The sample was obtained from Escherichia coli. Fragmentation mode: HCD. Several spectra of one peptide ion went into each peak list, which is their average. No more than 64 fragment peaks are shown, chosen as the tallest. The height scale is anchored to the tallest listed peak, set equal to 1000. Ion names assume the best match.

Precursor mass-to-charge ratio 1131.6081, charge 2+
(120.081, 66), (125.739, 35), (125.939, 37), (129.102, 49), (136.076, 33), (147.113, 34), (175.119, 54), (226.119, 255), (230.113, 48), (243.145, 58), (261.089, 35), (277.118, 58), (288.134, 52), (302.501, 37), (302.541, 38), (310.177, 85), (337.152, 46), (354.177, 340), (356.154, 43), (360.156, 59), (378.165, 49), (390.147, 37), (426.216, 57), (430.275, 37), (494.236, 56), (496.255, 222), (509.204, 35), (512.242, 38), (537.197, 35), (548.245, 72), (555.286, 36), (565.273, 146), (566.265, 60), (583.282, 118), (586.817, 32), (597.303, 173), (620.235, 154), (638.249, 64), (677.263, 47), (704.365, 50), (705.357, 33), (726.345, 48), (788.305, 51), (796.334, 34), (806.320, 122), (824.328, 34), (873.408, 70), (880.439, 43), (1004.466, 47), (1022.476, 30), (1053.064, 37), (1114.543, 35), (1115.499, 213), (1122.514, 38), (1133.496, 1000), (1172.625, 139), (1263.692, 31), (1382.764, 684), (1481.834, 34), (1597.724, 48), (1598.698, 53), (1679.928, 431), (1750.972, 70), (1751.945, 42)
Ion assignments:
175.119,y1
430.275,y4
1172.625,y11
586.817,y11^2
1382.764,y13
1481.834,y14
1679.928,y16
1750.972,y17
512.242,b5
583.282,b6
494.236,b5-H2O
565.273,b6-H2O
555.286,a6
354.177,int(PQQ)
Hits:
- SAPQQAPTVPLPETTSQVLAAR, 0.90
Chemical formula: C98H164N28O33
Theoretical neutral mass: 2261.2016 Da
Intensity explained: 35%
Backbone bonds with an ion: 7 of 21
From protein: DNA polymerase III subunit tau (dnaX, P06710)
Residues: 395-416
Organism: Escherichia coli